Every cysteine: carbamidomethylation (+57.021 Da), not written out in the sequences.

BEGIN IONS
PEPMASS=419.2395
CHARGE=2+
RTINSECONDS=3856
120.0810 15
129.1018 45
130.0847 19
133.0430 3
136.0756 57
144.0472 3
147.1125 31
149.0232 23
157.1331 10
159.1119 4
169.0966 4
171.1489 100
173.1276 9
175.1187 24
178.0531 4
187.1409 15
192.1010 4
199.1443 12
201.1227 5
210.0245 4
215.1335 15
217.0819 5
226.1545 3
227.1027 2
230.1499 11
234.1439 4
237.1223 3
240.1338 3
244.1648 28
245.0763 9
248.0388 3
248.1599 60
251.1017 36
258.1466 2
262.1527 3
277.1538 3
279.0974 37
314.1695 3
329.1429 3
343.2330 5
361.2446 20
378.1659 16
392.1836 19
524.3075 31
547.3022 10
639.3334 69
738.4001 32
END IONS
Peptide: VVDYLTK - very strong, 99%
PTMs: none; Calculated monoisotopic mass: 836.4644 Da; Mass error: +0.1 ppm; Bond coverage: 6 of 6; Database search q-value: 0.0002; Protein: 5'-nucleotidase domain-containing protein 1 (NT5DC1, Q5TFE4); Location: 142-148; Taxon: Homo sapiens; Measured neutral mass: 836.464 Da; Order taken from the database: none
Identified fragments:
147.11  y1
248.16  y2
361.24  y3
524.31  y4
639.33  y5
738.40  y6
199.14  b2
314.17  b3
129.10  y1-H2O
130.08  y1-NH3
230.15  y2-H2O
343.23  y3-H2O
171.15  a2
251.10  int(DY-CO)
277.15  int(YL)
279.10  int(DY)
378.17  int(VDY)
392.18  int(DYL)
136.08  Imm-Y

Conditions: Organism of origin: Homo sapiens. ECM-focused proteomics of decellularized human triple-negative breast cancer tissue, including matched adjacent tissue. Peptides were generated by digestion with trypsin. MS used: Q Exactive.